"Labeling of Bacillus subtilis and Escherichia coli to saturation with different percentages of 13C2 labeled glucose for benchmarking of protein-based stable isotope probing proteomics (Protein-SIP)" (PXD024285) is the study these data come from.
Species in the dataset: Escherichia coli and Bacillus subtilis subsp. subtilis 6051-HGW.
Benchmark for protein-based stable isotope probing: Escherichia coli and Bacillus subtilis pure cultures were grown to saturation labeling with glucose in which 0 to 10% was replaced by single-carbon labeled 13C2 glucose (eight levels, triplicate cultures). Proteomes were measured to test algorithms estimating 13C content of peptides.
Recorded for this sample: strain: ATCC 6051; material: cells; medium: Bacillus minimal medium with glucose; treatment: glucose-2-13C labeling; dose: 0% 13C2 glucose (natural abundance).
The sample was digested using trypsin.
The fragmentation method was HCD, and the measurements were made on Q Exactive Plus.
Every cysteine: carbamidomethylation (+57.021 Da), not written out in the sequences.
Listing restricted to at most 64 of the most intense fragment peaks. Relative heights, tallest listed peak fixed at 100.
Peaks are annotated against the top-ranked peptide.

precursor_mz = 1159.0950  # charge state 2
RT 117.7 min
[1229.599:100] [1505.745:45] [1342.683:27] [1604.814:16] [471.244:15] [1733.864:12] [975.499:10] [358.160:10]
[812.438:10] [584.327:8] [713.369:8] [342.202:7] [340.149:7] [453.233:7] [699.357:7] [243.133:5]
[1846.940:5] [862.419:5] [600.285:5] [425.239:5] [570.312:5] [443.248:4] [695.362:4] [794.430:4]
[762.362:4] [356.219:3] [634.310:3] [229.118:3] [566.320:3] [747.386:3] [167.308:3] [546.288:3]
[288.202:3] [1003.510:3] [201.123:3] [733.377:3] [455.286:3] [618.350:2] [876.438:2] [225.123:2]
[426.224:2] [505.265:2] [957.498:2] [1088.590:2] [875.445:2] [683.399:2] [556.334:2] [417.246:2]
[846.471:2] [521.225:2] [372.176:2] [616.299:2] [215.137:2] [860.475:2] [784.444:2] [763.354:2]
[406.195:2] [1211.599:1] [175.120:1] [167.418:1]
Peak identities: 175.120 y1 | 201.123 internal-LS | 215.137 a2 | 225.123 b2-H2O | 229.118 internal-LD | 243.133 b2 | 288.202 y2 | 340.149 b3-H2O | 342.202 internal-LDI | 356.219 internal-ILE | 358.160 b3 | 372.176 internal-EEL | 417.246 y3 | 443.248 a4 | 453.233 b4-H2O | 455.286 internal-LDIL | 471.244 b4 | 505.265 internal-LEVY | 546.288 y4 | 556.334 a5 | 566.320 b5-H2O | 584.327 b5 | 695.362 b6-H2O | 713.369 b6 | 762.362 y6 | 784.444 a7 | 794.430 b7-H2O | 812.438 b7 | 875.445 y7 | 957.498 b8-H2O | 975.499 b8 | 1003.510 y8 | 1088.590 b9 | 1211.599 y10-H2O | 1229.599 y10 | 1342.683 y11 | 1505.745 y12 | 1604.814 y13 | 1733.864 y14 | 1846.940 y15
Top candidate: ELDILEVYLPEQLSEEELR
ID confidence: almost certain
Elemental formula: C103H165N23O37; Precursor mass error: +0.8 ppm; Share of listed intensity explained: 86%; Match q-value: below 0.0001; Protein match: Uncharacterized protein YqeY (yqeY, P54464); Protein's organism: Bacillus subtilis; Measured neutral mass: 2316.175 Da; Order not fixed by the main ion series: E1-L2, P10-E11, S14-E15